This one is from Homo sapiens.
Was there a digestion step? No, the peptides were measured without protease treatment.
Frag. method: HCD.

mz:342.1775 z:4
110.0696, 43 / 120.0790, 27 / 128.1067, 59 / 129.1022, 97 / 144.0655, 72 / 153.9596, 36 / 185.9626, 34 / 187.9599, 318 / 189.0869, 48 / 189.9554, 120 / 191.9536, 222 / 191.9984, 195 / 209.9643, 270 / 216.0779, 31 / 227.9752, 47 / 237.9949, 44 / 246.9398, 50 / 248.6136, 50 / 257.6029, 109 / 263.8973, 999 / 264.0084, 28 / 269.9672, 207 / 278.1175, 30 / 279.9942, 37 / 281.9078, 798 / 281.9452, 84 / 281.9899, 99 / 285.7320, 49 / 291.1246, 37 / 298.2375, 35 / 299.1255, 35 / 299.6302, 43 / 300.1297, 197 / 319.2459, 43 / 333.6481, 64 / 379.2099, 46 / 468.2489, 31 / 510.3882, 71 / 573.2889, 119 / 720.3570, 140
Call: IDTTSKFGHGRF
Assignment confidence: high
Modifications: none
Monoisotopic mass: 1364.6837 Da
Mass error: -2.0 ppm
Share of listed intensity explained: 8%
Bond coverage: 4 of 11
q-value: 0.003
Peak identities: 110.0696: H immonium; 120.0790: F immonium; 379.2099: y3; 468.2489: y8++; 573.2889: y5; 720.3570: y6